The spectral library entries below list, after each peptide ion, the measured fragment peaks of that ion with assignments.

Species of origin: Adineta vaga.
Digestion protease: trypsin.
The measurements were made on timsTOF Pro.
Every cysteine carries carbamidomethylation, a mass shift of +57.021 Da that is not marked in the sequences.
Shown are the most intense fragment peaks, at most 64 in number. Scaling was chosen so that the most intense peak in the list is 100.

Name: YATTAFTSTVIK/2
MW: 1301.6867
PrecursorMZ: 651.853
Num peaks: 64
207.110 8 a2+
228.131 4
235.107 10 b2+
256.128 5
260.197 6 y2+
318.144 8 b3-H2O+
327.160 4
336.157 7 b3+
359.266 6 y3+
401.180 9
419.196 11 b4-H2O+
460.318 5 y4+
472.218 7
480.246 6 a5+
490.230 13 b5-H2O+
508.236 5 b5+
516.788 6
518.271 14
547.345 17 y5+
561.295 5
561.312 6 y11-H2O++
573.262 6
578.813 4
579.316 4
589.300 11
591.279 7
601.329 4
614.399 8
621.327 5
636.289 4
637.293 4 b6-H2O+
643.824 4
644.303 6
648.395 44 y6+
672.327 4
674.307 4
690.343 6
692.326 7
743.432 6
755.366 7
763.362 6
773.384 4
795.460 100 y7+
808.378 5
809.394 6
862.428 5
866.498 81 y8+
880.494 11
881.414 5
909.430 4
926.422 4 b9-H2O+
949.540 7 y9-H2O+
967.548 43 y9+
970.551 4
971.513 5
982.461 4
1006.547 11
1050.585 8 y10-H2O+
1068.591 52 y10+
1139.633 11 y11+
1266.668 20
1284.678 33
1301.740 10
1303.680 48
Certainty: very high

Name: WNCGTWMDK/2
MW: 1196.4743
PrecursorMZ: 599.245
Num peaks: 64
239.090 7
262.140 7 y2+
284.102 22 b2-NH3+
318.157 5
327.146 7
346.146 6
393.182 32 y3+
416.126 5
433.151 7 internal WMD
444.129 7 b3-NH3+
477.192 9
487.176 7
531.255 7
536.716 6
543.213 9
545.224 8
558.213 6
579.261 32 y4+
582.221 9
582.243 6
582.723 9
584.196 7
585.179 9
590.731 34 p-NH3++
601.218 12 b5-H2O+
602.201 8 b5-NH3+
618.217 12
636.230 5
641.211 5
669.337 6
680.306 22 y5+
689.326 6
698.368 10
733.245 7
737.327 75 y6+
742.280 8
747.306 6
751.258 11
760.289 9
770.269 6
788.276 6 b6-NH3+
839.437 6
849.348 6
849.367 6
858.405 9
879.335 11
883.396 5
897.360 100 y7+
967.472 7
976.363 11
985.351 6
994.378 29 y8-NH3+
1011.404 97 y8+
1022.365 10
1033.383 7
1051.395 15
1100.383 7
1146.411 7
1152.456 8
1181.462 40
1197.480 19 p+
1794.938 13
1797.866 6
2395.994 7
Certainty: very high

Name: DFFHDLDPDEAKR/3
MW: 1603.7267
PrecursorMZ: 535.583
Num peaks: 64
253.093 7 internal HD
285.136 10 internal FH
303.215 8 y2+
326.185 3
374.253 14 y3+
389.182 4
399.198 3 y10+++
400.166 12
407.244 3
409.216 4
421.262 4
436.199 4
448.552 7
468.190 4
481.205 28 internal HDLD
485.290 11 y4-H2O+
503.293 20 y4+
503.309 7
510.266 7
510.284 4
513.251 5 internal FHDL
519.228 6
529.603 5
548.241 4
551.288 4
553.242 4
569.792 3
578.266 4
593.234 5
598.293 8 y10++
599.302 22
618.319 65 y5+
620.350 4
621.337 4
628.274 21
628.303 7
644.242 9 b5-H2O+
654.816 7
655.756 4
662.234 4
662.255 26 b5+
693.285 9
697.352 5 y6-H2O+
697.375 6
715.375 100 y6+
725.417 3
739.372 3
739.391 4
739.875 5
752.398 8
775.344 12 b6+
823.412 4
823.434 3
830.404 8 y7+
840.376 7
890.368 57 b7+
910.447 4
987.414 6 b8+
1041.510 11
1059.489 3
1060.522 4
1092.424 5
1342.648 20 y11+
1604.747 26 p+
Certainty: very high